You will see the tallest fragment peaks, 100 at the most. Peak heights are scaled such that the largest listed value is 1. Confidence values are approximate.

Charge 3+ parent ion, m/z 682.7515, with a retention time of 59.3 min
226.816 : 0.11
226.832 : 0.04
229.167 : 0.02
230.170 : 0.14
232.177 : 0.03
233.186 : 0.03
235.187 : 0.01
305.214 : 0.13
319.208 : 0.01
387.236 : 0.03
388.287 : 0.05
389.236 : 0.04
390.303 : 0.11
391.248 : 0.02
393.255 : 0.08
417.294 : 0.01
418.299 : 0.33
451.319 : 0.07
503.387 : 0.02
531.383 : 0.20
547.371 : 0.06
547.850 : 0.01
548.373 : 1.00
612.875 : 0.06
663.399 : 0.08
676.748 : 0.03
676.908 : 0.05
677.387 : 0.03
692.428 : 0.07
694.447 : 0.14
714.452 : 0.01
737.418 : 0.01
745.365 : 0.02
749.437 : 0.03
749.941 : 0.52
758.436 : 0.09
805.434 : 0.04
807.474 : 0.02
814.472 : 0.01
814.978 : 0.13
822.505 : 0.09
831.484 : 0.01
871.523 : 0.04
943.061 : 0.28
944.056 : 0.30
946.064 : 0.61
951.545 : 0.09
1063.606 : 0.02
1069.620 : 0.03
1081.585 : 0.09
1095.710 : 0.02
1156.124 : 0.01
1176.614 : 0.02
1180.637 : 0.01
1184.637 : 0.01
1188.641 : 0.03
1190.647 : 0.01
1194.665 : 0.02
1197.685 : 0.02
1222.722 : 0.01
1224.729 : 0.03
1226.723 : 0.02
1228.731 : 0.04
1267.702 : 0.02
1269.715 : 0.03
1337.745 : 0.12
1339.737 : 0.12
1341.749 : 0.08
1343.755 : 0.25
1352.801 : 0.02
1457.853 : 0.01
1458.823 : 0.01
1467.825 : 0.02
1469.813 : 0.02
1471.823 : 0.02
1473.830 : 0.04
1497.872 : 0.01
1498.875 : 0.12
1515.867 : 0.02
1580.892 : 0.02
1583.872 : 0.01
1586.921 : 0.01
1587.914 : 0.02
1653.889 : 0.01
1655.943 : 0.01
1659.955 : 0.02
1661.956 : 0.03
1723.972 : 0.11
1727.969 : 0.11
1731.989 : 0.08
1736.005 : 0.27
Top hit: [+304.2071]-ILYQEK[+304.2071]DPK[+304.2071] (0.99)
Molecular formula: C76[13C]21H159N15[15N]6O25
Precursor error: -0.8 ppm
Bonds covered: 8 of 8
Precursor neutral mass: 2045.233 Da
Residues the ladder does not order: none
Explained peaks: 548.373 (y2), 749.941 (b7 2+), 418.299 (b1), 531.383 (b2), 694.447 (b3), 814.978 (y8 2+), 305.214 (whole tag), 1498.875 (b7), 390.303 (a1), 951.545 (b5), 758.436 (y7 2+), 822.505 (b4), 663.399 (y3), 451.319 (y1), 692.428 (b6 2+), 612.875 (y5 2+), 676.908 (y6 2+), 805.434 (int QEK[+304.2071]D), 749.437 (y7-H2O 2+), 676.748 (prec-H2O 3+), 1352.801 (y6), 1095.710 (y4), 1515.867 (y7), 503.387 (a2)

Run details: For digestion, trypsin was used. Mass spectrometer: Orbitrap Fusion Lumos.